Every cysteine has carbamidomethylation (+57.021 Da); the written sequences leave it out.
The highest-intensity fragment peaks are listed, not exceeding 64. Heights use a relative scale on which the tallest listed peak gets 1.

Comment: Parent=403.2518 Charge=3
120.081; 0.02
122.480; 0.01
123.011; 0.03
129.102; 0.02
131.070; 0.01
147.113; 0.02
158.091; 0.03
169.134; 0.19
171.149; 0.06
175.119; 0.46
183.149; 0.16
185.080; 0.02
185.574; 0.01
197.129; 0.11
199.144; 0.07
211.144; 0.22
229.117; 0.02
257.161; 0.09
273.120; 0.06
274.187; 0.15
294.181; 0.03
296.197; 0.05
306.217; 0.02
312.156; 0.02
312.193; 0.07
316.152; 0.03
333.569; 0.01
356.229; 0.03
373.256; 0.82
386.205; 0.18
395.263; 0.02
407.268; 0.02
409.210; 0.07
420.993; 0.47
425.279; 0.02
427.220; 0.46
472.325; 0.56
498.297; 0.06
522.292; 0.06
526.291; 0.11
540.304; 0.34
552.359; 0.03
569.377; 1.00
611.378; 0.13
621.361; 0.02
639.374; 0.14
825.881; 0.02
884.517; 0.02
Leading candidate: LPLTDVPVVVR [high]
Modified residues: none
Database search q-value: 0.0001
Source protein: Glycine--tRNA ligase (LOC113494610, A0A7E5VKI3)
Residues: 692-702
Precursor neutral mass: 1206.734 Da
Stretches of unproven order: L1-P2
Matched peaks: y1-NH3 = 158.091 | internal-VP-CO = 169.134 | internal-VV-CO = 171.149 | y1 = 175.119 | a2 = 183.149 | internal-VP = 197.129 | internal-VV = 199.144 | b2 = 211.144 | y2-NH3 = 257.161 | y2 = 274.187 | internal-PLT-H2O = 294.181 | internal-VPV = 296.197 | b3-H2O = 306.217 | internal-DVP = 312.156 | internal-PLT = 312.193 | internal-TDV = 316.152 | y3-NH3 = 356.229 | y3 = 373.256 | internal-VPVV = 395.263 | b4-H2O = 407.268 | b4 = 425.279 | internal-PLTD = 427.220 | y4 = 472.325 | b5-H2O = 522.292 | internal-PLTDV = 526.291 | b5 = 540.304 | y5 = 569.377 | a6 = 611.378 | b6-H2O = 621.361 | b6 = 639.374 | y8 = 884.517

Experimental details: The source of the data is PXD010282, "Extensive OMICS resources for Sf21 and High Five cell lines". The study covers Spodoptera frugiperda and Trichoplusia ni. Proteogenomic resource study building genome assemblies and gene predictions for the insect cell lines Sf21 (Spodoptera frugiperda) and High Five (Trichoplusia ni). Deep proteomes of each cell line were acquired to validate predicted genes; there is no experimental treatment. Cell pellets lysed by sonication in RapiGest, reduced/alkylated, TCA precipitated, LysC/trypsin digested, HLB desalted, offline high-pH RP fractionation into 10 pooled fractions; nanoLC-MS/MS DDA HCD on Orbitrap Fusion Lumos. Conditions of this sample: strain: High Five; material: cells; extract: tryptic peptides, high pH reversed-phase prefractionated; method: MaxQuant Andromeda peak list, HCD FTMS. The protease used was trypsin. The software merged each recognised isotope cluster into one peak at charge 1.